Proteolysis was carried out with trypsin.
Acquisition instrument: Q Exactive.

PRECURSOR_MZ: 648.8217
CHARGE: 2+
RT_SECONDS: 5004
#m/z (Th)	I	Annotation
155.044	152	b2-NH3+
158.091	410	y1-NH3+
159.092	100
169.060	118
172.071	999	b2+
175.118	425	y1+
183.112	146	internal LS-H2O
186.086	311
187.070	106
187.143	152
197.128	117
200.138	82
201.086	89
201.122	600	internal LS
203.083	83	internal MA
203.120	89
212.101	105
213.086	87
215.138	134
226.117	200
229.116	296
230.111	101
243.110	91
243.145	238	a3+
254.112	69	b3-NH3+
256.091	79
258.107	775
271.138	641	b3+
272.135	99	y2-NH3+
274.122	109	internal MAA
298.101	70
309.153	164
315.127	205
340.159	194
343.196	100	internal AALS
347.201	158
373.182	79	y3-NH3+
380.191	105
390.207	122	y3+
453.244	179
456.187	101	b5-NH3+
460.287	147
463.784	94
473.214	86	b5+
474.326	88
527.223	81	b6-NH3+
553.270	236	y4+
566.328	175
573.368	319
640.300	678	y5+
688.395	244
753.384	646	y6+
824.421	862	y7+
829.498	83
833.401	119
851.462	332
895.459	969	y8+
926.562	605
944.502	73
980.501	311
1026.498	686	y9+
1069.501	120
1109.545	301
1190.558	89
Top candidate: GNVMAALSYTNR - 0.99
Elemental formula: C54H89N17O18S
Calculated mass: 1295.6292 Da
Matched intensity: 54%
Observed mass: 1295.629 Da